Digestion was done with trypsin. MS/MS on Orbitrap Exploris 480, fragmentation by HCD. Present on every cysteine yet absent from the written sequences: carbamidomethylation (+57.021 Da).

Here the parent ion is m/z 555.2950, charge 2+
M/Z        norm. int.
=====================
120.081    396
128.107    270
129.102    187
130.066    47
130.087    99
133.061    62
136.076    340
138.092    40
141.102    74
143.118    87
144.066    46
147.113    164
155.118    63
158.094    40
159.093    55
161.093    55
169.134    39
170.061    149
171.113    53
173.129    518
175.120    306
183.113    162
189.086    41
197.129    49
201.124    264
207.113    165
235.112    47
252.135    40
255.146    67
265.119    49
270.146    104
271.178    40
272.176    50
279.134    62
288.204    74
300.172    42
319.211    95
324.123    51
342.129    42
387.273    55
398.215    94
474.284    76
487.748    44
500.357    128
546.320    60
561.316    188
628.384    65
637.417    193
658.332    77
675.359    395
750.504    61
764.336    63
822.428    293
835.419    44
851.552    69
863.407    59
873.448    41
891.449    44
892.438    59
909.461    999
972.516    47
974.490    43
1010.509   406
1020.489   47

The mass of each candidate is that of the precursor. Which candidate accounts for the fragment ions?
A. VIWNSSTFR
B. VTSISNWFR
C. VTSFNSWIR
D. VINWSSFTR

Best fit: C
b and y ion matches: 2 for A, 5 for B, 9 for C and 2 for D.

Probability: 90%
Fragment assignments: 120.08 -> imm. F | 158.09 -> y1-NH3 | 159.09 -> imm. W | 161.09 -> int. TS-CO | 173.13 -> a2 | 175.12 -> y1 | 183.11 -> b2-H2O | 189.09 -> int. TS | 201.12 -> b2 | 270.15 -> b3-H2O | 271.18 -> y2-NH3 | 272.18 -> int. WI-CO | 288.20 -> y2 | 300.17 -> int. WI | 474.28 -> y3 | 561.32 -> y4 | 658.33 -> y5-NH3 | 675.36 -> y5 | 822.43 -> y6 | 891.45 -> y7-H2O | 892.44 -> y7-NH3 | 909.46 -> y7 | 1010.51 -> y8